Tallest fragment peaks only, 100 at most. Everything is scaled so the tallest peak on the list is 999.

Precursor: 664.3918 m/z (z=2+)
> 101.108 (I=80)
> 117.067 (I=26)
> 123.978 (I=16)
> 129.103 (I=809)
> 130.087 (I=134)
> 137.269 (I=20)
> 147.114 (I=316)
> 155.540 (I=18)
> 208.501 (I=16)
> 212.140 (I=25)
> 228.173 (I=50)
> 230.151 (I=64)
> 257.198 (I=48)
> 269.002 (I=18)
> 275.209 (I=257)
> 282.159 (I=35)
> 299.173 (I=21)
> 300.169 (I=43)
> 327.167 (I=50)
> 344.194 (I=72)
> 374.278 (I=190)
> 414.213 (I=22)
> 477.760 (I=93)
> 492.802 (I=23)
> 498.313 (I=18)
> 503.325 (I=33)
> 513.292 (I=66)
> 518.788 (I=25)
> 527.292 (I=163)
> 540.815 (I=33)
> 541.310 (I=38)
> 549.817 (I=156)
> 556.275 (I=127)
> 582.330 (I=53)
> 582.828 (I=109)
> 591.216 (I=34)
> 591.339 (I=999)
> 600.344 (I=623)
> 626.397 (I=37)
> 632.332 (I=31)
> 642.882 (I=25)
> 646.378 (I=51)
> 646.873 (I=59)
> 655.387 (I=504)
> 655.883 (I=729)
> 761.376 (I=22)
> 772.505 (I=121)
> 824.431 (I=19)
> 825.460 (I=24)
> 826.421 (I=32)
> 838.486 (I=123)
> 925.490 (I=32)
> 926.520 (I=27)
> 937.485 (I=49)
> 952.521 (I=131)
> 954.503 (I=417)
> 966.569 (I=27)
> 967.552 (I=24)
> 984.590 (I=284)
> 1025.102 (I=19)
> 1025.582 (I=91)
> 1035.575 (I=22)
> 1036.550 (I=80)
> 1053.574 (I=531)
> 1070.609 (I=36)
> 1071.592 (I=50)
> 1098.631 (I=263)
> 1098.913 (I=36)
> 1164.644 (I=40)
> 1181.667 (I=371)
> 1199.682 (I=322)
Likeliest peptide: KTNPDRLEVKK (99%)
Chemical formula: C57H102N18O18
Theoretical neutral mass: 1326.7619 Da
Matched intensity: 88%
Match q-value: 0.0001
Source protein: Large ribosomal subunit protein bL33 (rpmG, A0A8S0XAM7)
Taxon: Acididesulfobacillus acetoxydans
Neutral mass: 1326.769 Da
Residues the ladder does not order: P4-D5, R6-L7
What each peak is:
* 101.108 = a_1
* 129.103 = y_1-H2O
* 130.087 = y_1-NH3
* 147.114 = y_1
* 212.140 = b_2-H2O
* 228.173 = int VK
* 230.151 = b_2
* 257.198 = y_2-H2O
* 275.209 = y_2
* 327.167 = b_3-NH3
* 344.194 = b_3
* 374.278 = y_3
* 477.760 = b_8^2
* 492.802 = y_8^2
* 503.325 = y_4
* 527.292 = b_9^2
* 540.815 = y_9-H2O^2
* 541.310 = y_9-NH3^2
* 549.817 = y_9^2
* 556.275 = b_5
* 582.330 = b_10-H2O^2
* 582.828 = b_10-NH3^2
* 591.339 = b_10^2
* 600.344 = y_10^2
* 655.387 = precursor-H2O^2
* 655.883 = precursor-NH3^2
* 772.505 = y_6
* 825.460 = b_7
* 937.485 = b_8-NH3
* 954.503 = b_8
* 966.569 = y_8-H2O
* 967.552 = y_8-NH3
* 984.590 = y_8
* 1025.582 = a_9
* 1036.550 = b_9-NH3
* 1053.574 = b_9
* 1098.631 = y_9
* 1164.644 = b_10-NH3
* 1181.667 = b_10
* 1199.682 = y_10

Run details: The sample under study is from Acididesulfobacillus acetoxydans. Recorded for this sample: strain: DSM 29876; material: cells; medium: anoxic basal medium with glycerol and yeast extract; time: mid-exponential phase; treatment: sulfate as electron acceptor (20 mM sulfate). The digesting enzyme was trypsin. Acquired on Orbitrap Exploris 480 with HCD.